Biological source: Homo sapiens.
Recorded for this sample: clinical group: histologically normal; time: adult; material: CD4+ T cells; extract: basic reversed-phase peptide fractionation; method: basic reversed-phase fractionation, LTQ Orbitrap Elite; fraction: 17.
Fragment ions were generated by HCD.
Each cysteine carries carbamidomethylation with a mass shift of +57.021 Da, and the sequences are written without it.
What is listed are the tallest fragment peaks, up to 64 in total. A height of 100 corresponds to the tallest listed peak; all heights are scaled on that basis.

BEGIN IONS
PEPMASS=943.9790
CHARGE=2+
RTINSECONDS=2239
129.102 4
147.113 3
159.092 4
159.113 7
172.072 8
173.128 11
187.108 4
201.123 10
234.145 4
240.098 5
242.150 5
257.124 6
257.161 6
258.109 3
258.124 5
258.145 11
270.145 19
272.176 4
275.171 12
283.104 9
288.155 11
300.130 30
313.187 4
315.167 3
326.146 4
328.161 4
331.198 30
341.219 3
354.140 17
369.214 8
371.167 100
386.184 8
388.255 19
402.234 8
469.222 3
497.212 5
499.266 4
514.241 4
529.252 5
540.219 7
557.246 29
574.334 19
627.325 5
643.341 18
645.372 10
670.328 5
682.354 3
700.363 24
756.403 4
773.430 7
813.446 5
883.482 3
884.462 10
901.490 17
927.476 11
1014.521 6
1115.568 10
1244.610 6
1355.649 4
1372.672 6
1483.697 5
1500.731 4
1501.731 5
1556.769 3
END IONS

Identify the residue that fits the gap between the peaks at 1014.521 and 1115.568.
The separation is 101.047, consistent with threonine (T) at residue mass 101.048.

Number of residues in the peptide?
Peptide length = 19 residues.

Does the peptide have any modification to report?
No.

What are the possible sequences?
SLSVQQETSNLGPGSAPSK (99%)

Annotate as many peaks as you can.
y1 = 147.113; y2 = 234.145; y3 = 331.198; y4 = 402.234; y8 = 700.363; y9 = 813.446; y11 = 1014.521; y12 = 1115.568; y14 = 1372.672; y15 = 1500.731; b2 = 201.123; b3 = 288.155; b6 = 643.341; b12 = 1244.610; b16 = 1556.769; y1-H2O = 129.102; y3-H2O = 313.187; y8-H2O = 682.354; y14-NH3 = 1355.649; y15-NH3 = 1483.697; b3-H2O = 270.145; b4-H2O = 369.214; a2 = 173.128; internal SVQ = 315.167; y15 isotope = 1501.731

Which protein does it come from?
Pre-mRNA cleavage complex 2 protein Pcf11 (PCF11, O94913), residues 237 to 255.

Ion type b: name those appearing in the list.
b2, b3, b6, b12 and b16.

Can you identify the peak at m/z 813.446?
m/z 813.446 is due to y9, that is, the last 9 residues (LGPGSAPSK), charge 1+.

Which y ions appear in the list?
y1, y2, y3, y4, y8, y9, y11, y12, y14 and y15.